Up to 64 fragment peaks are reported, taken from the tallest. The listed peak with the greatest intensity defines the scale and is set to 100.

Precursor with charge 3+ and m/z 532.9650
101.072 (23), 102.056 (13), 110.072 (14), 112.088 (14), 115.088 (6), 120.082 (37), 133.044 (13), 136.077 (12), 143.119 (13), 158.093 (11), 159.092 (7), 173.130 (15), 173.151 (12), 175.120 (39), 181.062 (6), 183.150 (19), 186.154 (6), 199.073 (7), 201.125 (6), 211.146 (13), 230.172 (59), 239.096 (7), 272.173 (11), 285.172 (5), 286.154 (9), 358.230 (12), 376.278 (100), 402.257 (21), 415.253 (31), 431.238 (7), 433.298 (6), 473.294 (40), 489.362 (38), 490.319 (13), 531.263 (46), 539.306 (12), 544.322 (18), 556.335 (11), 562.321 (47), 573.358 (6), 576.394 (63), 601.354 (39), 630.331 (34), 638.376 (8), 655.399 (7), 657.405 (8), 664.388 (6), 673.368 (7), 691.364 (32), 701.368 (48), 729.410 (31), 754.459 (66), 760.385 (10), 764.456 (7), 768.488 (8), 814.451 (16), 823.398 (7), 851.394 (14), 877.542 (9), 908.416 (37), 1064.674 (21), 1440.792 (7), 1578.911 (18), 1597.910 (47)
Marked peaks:
m/z 376.278: y1 +K[TMT6plex]
m/z 489.362: y2 +I
m/z 576.394: y3 +S
m/z 358.230: b1 +[TMT6plex]-Q
m/z 415.253: b2 +G
m/z 562.321: b3 +F
m/z 691.364: b4 +E
m/z 851.394: b5 +C[Carbamidomethyl]
m/z 908.416: b6 +G
m/z 823.398: a5
m/z 101.072: Imm-Q
m/z 102.056: Imm-E
m/z 120.082: Imm-F
m/z 133.044: Imm-C(cam)
m/z 230.172: tag ion
Assignment: [TMT6plex]-QGFEC[Carbamidomethyl]GLSIK[TMT6plex]
Chance of being right: 99%
Modified residues: a TMT 6/10/11-plex tag on the N-terminus, carbamidomethylation on C5 and a TMT 6/10/11-plex tag on K10
Chemical formula: C65[13C]8H119N15[15N]2O20S
Share of listed intensity explained: 39%
Precursor neutral mass: 1595.873 Da
Order not shown by the fragments: none

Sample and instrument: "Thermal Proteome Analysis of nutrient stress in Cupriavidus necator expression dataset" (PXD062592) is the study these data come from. The sample derives from Cupriavidus necator H16. The sample: strain: H16; material: cells. The digestion used trypsin. Instrument = Q Exactive. Where isotope peaks gave a fragment's charge, it was converted to its singly charged m/z.